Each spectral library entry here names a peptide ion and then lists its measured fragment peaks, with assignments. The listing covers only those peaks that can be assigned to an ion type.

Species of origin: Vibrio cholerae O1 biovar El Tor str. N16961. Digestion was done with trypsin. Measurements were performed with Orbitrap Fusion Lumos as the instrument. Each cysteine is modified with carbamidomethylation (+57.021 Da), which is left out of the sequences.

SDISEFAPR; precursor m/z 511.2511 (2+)
102.055 28 imm. E
120.081 97 imm. F
158.092 18 y1-NH3+
173.128 49 internal IS-CO
175.072 70 a2+
175.119 114 y1+
183.113 34 internal IS-H2O
201.123 99 internal IS
203.066 140 b2+
217.082 35 internal SE
255.146 109 y2-NH3+
272.173 118 y2+
298.139 23 b3-H2O+
316.150 54 b3+
343.210 126 y3+
364.150 29 internal SEF
385.171 35 b4-H2O+
401.213 19 y7-H2O++
403.182 29 b4+
490.278 345 y4+
601.310 19 y5-H2O+
619.320 249 y5+
688.346 57 y6-H2O+
706.352 999 y6+
819.436 200 y7+
Estimated confidence: high, 99%

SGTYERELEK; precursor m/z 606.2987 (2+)
102.054 48 imm. E
117.065 54 a2+
129.103 366 y1-H2O+
130.087 313 y1-NH3+
136.076 132 imm. Y
145.061 119 b2+
147.113 540 y1+
218.113 37 a3+
228.097 57 b3-H2O+
246.109 157 b3+
258.145 299 y2-H2O+
276.156 200 y2+
389.238 91 y3+
391.162 36 b4-H2O+
403.177 51 b7-H2O++
412.180 38 b7++
483.750 137 y7++
524.238 65 b9-H2O++
525.267 112 y8-H2O++
528.277 43 internal EREL
534.272 323 y8++
538.214 30 b5+
553.780 32 y9-H2O++
562.783 229 y9++
597.294 525 precursor-H2O++
674.380 149 y5+
694.313 88 b6+
785.413 85 y6-H2O+
786.394 77 y6-NH3+
795.366 97 a7+
803.427 245 y6+
805.350 37 b7-H2O+
823.356 330 b7+
908.448 244 a8+
918.434 36 b8-H2O+
936.444 494 b8+
948.475 56 y7-H2O+
949.470 58 y7-NH3+
966.488 405 y7+
1037.490 193 a9+
1047.476 111 b9-H2O+
1065.484 999 b9+
1067.533 122 y8+
1124.554 48 y9+
Estimated confidence: high, 99%

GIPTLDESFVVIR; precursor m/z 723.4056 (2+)
102.055 216 imm. E
120.081 791 imm. F
143.118 434 a2+
171.113 608 b2+
175.119 733 y1+
288.203 207 y2+
427.223 176 internal PTLD
633.409 235 y5+
638.352 705 y11++
720.439 328 y6+
849.490 664 y7+
964.511 933 y8+
1077.596 999 y9+
1178.648 625 y10+
1275.706 419 y11+
Estimated confidence: high, 99%

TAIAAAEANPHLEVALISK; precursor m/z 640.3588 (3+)
129.103 261 y1-H2O+
130.086 106 y1-NH3+
143.082 158 internal AA
145.097 751 a2+
147.113 251 y1+
157.134 290 internal AI-CO
173.092 999 b2+
173.128 176 internal IS-CO
185.129 332 internal AI
201.087 149 internal AE
201.123 104 internal IS
214.119 115 internal AAA
216.134 117 y2-H2O+
234.146 655 y2+
256.166 174 internal AIA
272.124 176 internal AAE
286.177 475 b3+
343.162 215 internal AAAE
347.230 211 y3+
357.215 147 b4+
505.306 200 y9++
553.833 374 y10++
646.376 185 y12++
647.352 170 internal PHLEVA
710.894 206 y13++
746.415 361 y14++
759.462 171 y7+
781.931 505 y15++
817.450 590 y16++
872.550 227 y8+
873.988 102 y17++
1009.611 126 y9+
1106.658 769 y10+
1220.700 167 y11+
1291.739 98 y12+
Estimated confidence: high, 99%

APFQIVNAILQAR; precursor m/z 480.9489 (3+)
120.081 999 imm. F
175.119 511 y1+
374.214 296 y3+
444.227 158 b4+
487.299 938 y4+
557.313 164 b5+
600.376 222 y5+
770.422 139 b7+
785.457 119 y7+
Estimated confidence: high, 98%